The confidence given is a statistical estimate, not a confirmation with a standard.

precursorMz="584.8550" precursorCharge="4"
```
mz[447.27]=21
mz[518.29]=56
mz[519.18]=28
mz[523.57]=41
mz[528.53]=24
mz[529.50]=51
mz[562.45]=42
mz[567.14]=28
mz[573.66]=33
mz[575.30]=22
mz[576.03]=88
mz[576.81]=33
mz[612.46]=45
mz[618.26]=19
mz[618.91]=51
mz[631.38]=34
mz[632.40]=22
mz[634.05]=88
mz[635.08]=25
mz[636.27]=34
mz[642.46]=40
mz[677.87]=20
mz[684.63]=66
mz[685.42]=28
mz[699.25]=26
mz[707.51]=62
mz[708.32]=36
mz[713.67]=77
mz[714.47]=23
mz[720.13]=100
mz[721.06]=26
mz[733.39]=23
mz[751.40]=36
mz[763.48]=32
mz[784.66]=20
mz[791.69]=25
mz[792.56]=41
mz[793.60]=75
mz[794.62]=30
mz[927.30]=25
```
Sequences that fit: {"VVTIAPGLFATPLLTTLPEKVR": "strong"}
Mods: none
Elemental formula: C110H186N26O29
Calculated mass: 2335.3879 Da
Cleavages seen: 7 of 21
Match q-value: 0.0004
Protein's organism: Mus musculus
Order taken from the database: T3-A5, P6-G7, P12-R22
Ion assignments: 634.05: y11++ | 684.63: y12++ | 720.13: y13++ | 793.60: y14++ | 567.14: y15+++ | 927.30: y17++ | 713.67: y20+++ | 751.40: b8 | 784.66: y14-H2O++ | 733.39: b8-H2O | 575.30: b12-H2O++

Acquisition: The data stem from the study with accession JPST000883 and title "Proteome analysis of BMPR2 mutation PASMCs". The sample material stems from Mus musculus. The sample: material: pulmonary artery smooth muscle cells; genotype: BMPR2 mutant, PERK conditional knockout; treatment: hypoxia. The proteins had been digested by trypsin. Data acquired on Orbitrap Fusion ETD. Fragments were measured at unit resolution, so match them within 0.5 m/z.